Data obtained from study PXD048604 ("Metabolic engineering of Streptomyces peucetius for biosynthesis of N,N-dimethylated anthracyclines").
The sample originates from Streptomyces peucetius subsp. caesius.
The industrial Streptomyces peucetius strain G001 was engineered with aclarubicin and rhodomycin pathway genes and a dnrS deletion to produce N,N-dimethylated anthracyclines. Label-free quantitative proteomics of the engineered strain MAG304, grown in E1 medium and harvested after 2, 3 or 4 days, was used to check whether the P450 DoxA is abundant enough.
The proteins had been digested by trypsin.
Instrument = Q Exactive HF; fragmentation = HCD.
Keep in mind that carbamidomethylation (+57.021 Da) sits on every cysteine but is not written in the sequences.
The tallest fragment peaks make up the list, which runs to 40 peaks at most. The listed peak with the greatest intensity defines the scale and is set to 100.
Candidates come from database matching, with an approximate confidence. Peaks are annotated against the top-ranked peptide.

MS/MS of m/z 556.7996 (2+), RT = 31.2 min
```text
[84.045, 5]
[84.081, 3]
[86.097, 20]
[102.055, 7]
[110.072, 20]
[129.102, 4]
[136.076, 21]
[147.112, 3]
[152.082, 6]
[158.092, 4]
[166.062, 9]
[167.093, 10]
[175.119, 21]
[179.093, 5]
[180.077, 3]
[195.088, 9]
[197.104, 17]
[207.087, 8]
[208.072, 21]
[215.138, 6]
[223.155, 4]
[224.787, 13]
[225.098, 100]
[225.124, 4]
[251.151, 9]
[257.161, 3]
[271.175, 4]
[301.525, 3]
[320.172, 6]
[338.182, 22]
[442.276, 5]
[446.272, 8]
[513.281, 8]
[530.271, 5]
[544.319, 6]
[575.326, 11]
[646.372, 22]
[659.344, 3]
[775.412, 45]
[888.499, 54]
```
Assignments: 175.119 y1, 646.372 y6, 775.412 y7, 888.499 y8, 513.281 y9^2, 225.098 b2, 338.182 b3, 158.092 y1-NH3, 257.161 y2-NH3, 207.087 b2-H2O, 320.172 b3-H2O, 197.104 a2, 223.155 HL-CO internal, 251.151 HL internal, 84.045 imm E-H2O, 86.097 imm L/I, 102.055 imm E, 110.072 imm H
Match: SHLEAMAVVR
Probability correct: 0.99
Elemental formula: C47H81N15O14S; Theoretical neutral mass: 1111.5808 Da; Bonds covered: 5 of 9; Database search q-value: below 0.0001; Measured neutral mass: 1111.585 Da; Order taken from the database: A5-V9